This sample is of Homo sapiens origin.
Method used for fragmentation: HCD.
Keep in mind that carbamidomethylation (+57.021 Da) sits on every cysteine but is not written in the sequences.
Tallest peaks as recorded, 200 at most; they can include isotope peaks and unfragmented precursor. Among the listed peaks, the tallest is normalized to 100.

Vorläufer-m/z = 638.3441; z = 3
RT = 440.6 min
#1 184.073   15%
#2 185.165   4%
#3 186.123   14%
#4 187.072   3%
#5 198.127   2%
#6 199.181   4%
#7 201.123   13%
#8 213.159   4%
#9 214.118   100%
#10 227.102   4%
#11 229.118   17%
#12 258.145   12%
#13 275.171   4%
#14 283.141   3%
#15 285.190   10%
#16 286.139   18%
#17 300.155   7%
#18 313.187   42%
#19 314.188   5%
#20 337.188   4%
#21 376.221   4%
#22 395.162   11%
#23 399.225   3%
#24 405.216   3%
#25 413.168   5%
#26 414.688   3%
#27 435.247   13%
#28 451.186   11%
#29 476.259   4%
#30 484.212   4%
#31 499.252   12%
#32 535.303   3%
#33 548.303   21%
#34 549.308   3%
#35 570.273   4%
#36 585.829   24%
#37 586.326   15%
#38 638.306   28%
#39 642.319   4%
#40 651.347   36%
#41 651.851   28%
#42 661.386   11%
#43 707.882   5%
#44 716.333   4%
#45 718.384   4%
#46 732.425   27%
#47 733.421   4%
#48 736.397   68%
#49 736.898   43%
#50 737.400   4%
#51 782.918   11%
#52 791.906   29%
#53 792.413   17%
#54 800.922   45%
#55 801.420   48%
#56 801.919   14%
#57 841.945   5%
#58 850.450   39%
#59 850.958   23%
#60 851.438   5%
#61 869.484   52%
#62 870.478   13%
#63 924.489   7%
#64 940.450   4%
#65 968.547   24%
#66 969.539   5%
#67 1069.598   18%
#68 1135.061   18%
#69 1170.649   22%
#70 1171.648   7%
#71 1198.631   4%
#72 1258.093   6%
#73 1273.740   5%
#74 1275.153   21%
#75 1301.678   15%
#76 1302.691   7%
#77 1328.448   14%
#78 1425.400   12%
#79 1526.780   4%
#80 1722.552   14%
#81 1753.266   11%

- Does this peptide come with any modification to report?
  Yes (carbamylation on the N-terminus).

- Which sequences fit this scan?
  1. [+43.0058]-GIVEGLMTTVHAITATQK 99%

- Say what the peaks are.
  internal IV-28 185.165, a2 186.123, internal EG 187.072, internal TV 201.123, internal IV 213.159, b2 214.118, internal VE 229.118, y2-17 258.145, y2 275.171, a3 285.190, internal VEG 286.139, internal EGL 300.155, b3 313.187, b3+i 314.188, y3 376.221, internal IVEG 399.225, y8(2+) 435.247, y9-17(2+) 476.259, b5 499.252, y10(2+) 535.303, y5 548.303, y5+i 549.308, y11(2+) 585.829, y11(2+)+i 586.326, y12(2+) 651.347, y12(2+)+i 651.851, y6 661.386, y13(2+) 707.882, y7 732.425, y14(2+) 736.397, y14(2+)+i 736.898, y14(2+)+2i 737.400, y15-18(2+) 791.906, y15-18(2+)+i 792.413, y15(2+) 800.922, y15(2+)+i 801.420, y15(2+)+2i 801.919, y16-17(2+) 841.945, y16(2+) 850.450, y16(2+)+i 850.958, y8 869.484, y9 968.547, y10 1069.598, y11 1170.649, y11+i 1171.648, y12 1301.678, y12+i 1302.691

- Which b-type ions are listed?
  b2, b3 and b5.